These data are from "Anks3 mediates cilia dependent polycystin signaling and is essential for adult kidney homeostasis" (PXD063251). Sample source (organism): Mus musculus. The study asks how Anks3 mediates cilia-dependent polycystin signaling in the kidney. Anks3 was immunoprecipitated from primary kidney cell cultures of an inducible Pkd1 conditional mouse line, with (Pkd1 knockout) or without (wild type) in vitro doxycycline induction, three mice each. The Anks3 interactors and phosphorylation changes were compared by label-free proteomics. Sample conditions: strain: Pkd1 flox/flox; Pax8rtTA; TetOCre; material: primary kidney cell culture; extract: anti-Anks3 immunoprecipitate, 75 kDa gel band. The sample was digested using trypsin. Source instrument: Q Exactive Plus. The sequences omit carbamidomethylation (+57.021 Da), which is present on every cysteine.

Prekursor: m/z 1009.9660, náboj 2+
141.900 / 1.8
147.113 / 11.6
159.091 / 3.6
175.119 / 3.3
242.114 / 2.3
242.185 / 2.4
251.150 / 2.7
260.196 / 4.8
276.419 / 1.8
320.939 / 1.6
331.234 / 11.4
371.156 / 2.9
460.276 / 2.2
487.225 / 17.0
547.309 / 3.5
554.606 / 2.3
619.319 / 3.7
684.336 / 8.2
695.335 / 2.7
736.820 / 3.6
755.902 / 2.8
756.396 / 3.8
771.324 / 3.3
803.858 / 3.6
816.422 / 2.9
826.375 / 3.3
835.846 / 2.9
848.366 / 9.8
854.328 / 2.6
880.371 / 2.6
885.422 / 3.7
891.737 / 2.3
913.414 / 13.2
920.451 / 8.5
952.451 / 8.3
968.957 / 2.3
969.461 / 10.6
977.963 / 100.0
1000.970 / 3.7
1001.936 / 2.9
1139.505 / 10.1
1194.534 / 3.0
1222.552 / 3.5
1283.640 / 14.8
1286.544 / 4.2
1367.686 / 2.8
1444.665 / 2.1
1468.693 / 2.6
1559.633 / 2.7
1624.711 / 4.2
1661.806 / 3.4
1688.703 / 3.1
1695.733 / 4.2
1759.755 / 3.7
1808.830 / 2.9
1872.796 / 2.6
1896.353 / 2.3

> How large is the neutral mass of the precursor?
Computed: 2017.917 Da. Method: (m/z − 1.00728) × 2.

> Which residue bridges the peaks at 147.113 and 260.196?
With a residue mass of 113.084, leucine or isoleucine (L/I) matches the gap of 113.083.

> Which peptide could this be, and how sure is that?
DNTRPGANSPEM[Oxidation]WSEAIK
Match confidence: almost certain, 99%

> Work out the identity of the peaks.
y1 147.113
immonium W 159.091
y2-H2O 242.185
y2 260.196
y3 331.234
y4 460.276
b4 487.225
y5 547.309
b13++ 736.820
b14-H2O++ 771.324
y7-CH4SO 816.422
b8 826.375
b15-H2O++ 835.846
b16++ 880.371
a9 885.422
b9 913.414
y17-CH4SO++ 920.451
y17++ 952.451
precursor-CH4SO++ 977.963
precursor-H2O++ 1000.970
b11 1139.505
b12 1286.544
b15 1688.703
b16-CH4SO 1695.733
b17-CH4SO 1808.830
b17 1872.796

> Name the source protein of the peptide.
ATP-dependent RNA helicase DDX1 (Ddx1, Q91VR5), residues 473 to 490.